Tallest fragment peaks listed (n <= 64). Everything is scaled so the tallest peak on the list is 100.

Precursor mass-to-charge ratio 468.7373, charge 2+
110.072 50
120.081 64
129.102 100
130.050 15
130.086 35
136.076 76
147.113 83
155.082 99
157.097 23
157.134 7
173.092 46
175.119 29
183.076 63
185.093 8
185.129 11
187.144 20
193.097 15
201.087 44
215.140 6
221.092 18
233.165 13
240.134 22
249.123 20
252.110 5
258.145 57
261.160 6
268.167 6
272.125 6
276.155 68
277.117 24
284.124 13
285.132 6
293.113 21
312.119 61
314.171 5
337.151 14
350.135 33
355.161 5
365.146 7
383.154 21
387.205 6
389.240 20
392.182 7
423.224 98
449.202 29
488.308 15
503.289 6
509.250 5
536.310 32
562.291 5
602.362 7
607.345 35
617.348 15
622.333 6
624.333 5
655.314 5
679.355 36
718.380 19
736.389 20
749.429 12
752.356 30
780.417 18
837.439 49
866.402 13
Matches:
* EAEAIFEK	99%
Modified residues: none | Molecular formula: C42H65N9O15 | Monoisotopic mass: 935.4600 Da | Explained intensity: 55% | Backbone bonds with an ion: 6 of 7 | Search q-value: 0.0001 | Neutral mass: 935.460 Da
Annotation: {"y(1)+": 147.113, "y(2)+": 276.155, "y(3)+": 423.224, "y(4)+": 536.310, "y(5)+": 607.345, "y(6)+": 736.389, "b(2)+": 201.087, "y(1)-H2O+": 129.102, "y(1)-NH3+": 130.086, "y(2)-H2O+": 258.145, "y(6)-H2O+": 718.380, "b(2)-H2O+": 183.076, "b(3)-H2O+": 312.119, "b(4)-H2O+": 383.154, "a(2)+": 173.092, "internal AI-CO": 157.134, "internal AI": 185.129, "internal IF-CO": 233.165, "internal FE-CO": 249.123, "internal IF": 261.160, "internal AEA": 272.125, "internal FE": 277.117, "internal EAI": 314.171, "imm. F": 120.081}

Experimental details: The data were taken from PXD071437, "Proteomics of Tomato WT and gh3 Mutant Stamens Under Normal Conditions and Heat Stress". Sample: Solanum lycopersicum. The enzyme used for digestion was trypsin. Instrument for these spectra: Q Exactive.